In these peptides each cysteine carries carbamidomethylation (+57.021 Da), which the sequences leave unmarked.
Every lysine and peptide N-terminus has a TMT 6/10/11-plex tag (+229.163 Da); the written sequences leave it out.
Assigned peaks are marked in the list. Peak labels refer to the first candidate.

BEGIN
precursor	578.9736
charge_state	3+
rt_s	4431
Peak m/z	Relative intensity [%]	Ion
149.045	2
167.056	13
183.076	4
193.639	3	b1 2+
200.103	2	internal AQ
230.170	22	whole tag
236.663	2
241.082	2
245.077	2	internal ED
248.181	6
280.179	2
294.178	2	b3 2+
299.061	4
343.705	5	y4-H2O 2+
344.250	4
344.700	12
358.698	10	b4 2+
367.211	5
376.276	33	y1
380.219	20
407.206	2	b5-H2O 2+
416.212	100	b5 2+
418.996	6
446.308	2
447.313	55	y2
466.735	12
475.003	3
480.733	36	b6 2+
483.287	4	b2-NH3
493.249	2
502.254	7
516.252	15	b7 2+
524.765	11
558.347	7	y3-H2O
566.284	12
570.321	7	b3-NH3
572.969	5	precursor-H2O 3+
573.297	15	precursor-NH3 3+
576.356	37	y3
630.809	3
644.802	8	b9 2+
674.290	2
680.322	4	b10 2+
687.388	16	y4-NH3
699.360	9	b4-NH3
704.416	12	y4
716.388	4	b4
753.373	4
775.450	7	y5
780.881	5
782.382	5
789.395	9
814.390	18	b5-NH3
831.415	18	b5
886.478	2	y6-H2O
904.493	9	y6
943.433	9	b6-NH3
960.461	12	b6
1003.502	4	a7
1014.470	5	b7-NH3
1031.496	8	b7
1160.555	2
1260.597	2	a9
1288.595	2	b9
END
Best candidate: RNSEDEAQEAK
Match probability: 0.99
Chemical formula: C65[13C]8H121N19[15N]2O27; Mass error: +2.3 ppm; Backbone bonds with an ion: 9 of 10; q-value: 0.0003; Protein's organism: Homo sapiens; Observed mass: 1733.899 Da; Stretches of unproven order: N2-S3

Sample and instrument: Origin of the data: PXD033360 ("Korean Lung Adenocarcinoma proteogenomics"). Organism of origin: Homo sapiens. The sample: material: lung tissue; clinical group: never-smoker lung adenocarcinoma without EGFR or ALK alteration; extract: tryptic peptides, high-pH reversed-phase fraction, global proteome; fraction: 8. enzyme=trypsin. Instrument: Q Exactive (fragmentation by HCD).